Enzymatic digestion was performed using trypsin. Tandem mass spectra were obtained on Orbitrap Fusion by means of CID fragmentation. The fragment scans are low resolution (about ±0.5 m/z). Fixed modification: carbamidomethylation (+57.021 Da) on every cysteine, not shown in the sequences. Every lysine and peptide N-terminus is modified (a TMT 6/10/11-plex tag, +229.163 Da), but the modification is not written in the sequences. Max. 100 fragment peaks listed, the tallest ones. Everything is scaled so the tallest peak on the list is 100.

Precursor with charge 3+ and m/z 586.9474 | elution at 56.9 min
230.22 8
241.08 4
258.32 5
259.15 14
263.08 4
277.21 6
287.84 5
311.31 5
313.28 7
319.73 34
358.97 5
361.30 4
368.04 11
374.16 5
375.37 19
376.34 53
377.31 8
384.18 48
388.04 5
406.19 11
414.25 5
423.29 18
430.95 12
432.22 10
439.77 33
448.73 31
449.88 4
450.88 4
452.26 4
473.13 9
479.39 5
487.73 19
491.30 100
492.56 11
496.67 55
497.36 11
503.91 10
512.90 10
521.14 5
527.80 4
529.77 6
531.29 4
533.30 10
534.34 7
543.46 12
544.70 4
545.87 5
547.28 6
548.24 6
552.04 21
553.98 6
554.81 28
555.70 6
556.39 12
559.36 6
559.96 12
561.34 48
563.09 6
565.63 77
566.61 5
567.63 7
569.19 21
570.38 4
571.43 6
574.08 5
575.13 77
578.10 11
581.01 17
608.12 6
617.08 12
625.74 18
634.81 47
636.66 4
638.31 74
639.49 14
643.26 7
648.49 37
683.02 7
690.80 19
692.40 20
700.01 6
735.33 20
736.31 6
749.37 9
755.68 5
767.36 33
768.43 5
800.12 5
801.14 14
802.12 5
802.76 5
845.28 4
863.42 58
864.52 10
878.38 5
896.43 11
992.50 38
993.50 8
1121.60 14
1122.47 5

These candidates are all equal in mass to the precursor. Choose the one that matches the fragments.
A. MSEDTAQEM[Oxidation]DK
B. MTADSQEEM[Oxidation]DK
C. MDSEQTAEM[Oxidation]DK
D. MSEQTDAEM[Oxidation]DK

MTADSQEEM[Oxidation]DK, candidate B. The b and y ion matches total 14 for A, 18 for B, 13 for C and 12 for D.

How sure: firm, 99%
Annotation: 491.30 [y(2)] | 638.31 [y(3)] | 863.42 [b(6)] | 496.67 [b(7)++] | 376.34 [y(1)] | 561.34 [b(8)++] | 384.18 [y(4)++] | 634.81 [b(9)++] | 992.50 [b(7)] | 319.73 [y(3)++] | 767.36 [y(4)] | 448.73 [y(5)++] | 735.33 [b(5)] | 692.40 [b(10)++] | 690.80 [y(10)-H2O++] | 487.73 [b(7)-H2O++] | 625.74 [b(9)-H2O++] | 423.29 [b(6)-H2O++] | 581.01 [parent-H2O+++] | 1121.60 [b(8)] | 639.49 [y(3) isotope] | 556.39 [y(7)++] | 368.04 [b(5)++] | 896.43 [y(5)] | 533.30 [b(3)] | 864.52 [b(6) isotope] | 512.90 [y(6)++] | 503.91 [y(6)-H2O++] | 432.22 [b(6)++] | 749.37 [y(4)-H2O] | 993.50 [b(7) isotope] | 377.31 [y(1) isotope] | 700.01 [y(10)++] | 736.31 [b(5) isotope] | 768.43 [y(4) isotope] | 1122.47 [b(8) isotope] | 361.30 [b(1)]